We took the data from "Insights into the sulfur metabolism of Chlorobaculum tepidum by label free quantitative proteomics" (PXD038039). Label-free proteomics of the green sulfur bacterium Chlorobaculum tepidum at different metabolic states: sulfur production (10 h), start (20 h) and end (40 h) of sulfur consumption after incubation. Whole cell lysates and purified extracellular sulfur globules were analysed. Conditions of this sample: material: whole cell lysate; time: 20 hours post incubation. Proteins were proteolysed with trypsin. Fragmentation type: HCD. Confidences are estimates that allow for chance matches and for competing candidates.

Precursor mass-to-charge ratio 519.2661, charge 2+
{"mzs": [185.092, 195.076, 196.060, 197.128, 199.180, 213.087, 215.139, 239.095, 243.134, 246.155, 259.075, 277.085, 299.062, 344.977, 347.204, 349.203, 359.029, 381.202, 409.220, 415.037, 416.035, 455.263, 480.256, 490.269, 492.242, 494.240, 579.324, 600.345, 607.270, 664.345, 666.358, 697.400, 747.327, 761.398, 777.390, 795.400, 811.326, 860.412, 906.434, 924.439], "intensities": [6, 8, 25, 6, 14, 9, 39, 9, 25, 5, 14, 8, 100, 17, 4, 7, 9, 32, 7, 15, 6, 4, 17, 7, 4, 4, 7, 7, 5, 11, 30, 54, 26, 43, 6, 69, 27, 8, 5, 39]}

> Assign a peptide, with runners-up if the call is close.
IEESVAYAR (secure)

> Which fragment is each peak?
a2 = 215.139 | b2 = 243.134 | y2 = 246.155 | y3 = 409.220 | y4 = 480.256 | y5 = 579.324 | y6 = 666.358 | y7-18 = 777.390 | y7 = 795.400 | y8-18 = 906.434 | y8 = 924.439
Probably mixed in: EM[Oxidation]PGLM[Oxidation]ATR (2+), giving b2 = 277.085 | y3 = 347.204 | y4 = 494.240 | y6 = 664.345 | y7 = 761.398